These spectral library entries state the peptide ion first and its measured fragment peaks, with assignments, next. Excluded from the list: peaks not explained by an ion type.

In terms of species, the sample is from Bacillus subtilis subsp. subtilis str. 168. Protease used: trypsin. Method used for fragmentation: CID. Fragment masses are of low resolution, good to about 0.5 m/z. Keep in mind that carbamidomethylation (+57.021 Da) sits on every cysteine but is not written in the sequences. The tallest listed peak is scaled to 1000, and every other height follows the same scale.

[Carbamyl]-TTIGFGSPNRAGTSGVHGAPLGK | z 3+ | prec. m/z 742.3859
228.12 | 28 b2-H2O
341.17 | 38 b3-H2O
359.12 | 32 b3
414.27 | 62 y4
416.03 | 92 b4
542.32 | 59 y6
654.53 | 50 y14 2+
679.47 | 68 y7
694.50 | 111 y22 3+
724.30 | 105 b15 2+
760.00 | 151 y16 2+
803.76 | 92 y17 2+
832.11 | 476 y18 2+
842.32 | 64 b17 2+
905.75 | 313 y19 2+
918.36 | 41 b9
925.14 | 120 y20-H2O 2+
934.18 | 1000 y20 2+
990.62 | 205 y21 2+
1011.86 | 116 b21 2+
1040.21 | 28 b22 2+
1041.30 | 48 y22 2+
Est. probability: 85%